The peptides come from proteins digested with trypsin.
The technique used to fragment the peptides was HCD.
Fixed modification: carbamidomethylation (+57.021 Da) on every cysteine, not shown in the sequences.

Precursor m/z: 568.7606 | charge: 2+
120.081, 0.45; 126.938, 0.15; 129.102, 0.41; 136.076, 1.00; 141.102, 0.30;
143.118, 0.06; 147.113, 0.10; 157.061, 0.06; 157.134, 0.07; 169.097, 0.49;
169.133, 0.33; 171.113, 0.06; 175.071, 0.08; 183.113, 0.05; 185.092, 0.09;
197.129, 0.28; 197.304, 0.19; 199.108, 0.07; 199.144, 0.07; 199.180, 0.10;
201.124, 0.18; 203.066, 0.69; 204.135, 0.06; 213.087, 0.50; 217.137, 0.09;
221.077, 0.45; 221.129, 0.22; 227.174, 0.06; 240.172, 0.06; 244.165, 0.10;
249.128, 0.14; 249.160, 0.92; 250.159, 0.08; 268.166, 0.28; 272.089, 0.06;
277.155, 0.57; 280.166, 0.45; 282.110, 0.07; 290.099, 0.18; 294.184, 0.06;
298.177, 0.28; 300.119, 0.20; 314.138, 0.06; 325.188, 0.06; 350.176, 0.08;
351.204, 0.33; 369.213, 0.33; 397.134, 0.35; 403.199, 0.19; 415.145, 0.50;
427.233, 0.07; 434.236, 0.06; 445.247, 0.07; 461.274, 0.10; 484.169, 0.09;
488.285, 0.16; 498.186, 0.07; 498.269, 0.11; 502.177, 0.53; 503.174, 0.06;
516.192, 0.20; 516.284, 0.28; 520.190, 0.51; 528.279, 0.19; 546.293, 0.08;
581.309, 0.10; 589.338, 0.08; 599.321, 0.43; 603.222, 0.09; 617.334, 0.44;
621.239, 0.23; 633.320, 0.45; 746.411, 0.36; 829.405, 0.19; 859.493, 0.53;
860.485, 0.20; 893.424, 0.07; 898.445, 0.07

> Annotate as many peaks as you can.
Imm-F 120.081
a2 141.102
b2 169.097
y2-H2O 203.066
y2 221.077
a3 240.172
b3-H2O 250.159
b3 268.166
int(PVT-H2O) 280.166
int(PDS-H2O) 282.110
y3-H2O 290.099
int(PVT) 298.177
int(PDS) 300.119
b4-H2O 351.204
b4 369.213
int(PDSD) 415.145
int(PVTF) 445.247
a5 488.285
b5-H2O 498.269
y5-H2O 502.177
b5 516.284
y5 520.190
int(PVTFT) 546.293
a6 589.338
b6-H2O 599.321
y6-H2O 603.222
b6 617.334
y6 621.239
b8 829.405

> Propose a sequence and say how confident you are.
APVTFTPDSDS
ID confidence: 99%
Not ruled out: none

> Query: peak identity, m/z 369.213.
Assignment for m/z 369.213: b4, i.e. the first 4 residues (APVT), charge 1+.

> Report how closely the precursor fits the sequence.
We calculate m/z 568.7589, so the error is +2.9 ppm.

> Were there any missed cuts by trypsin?
No missed sites.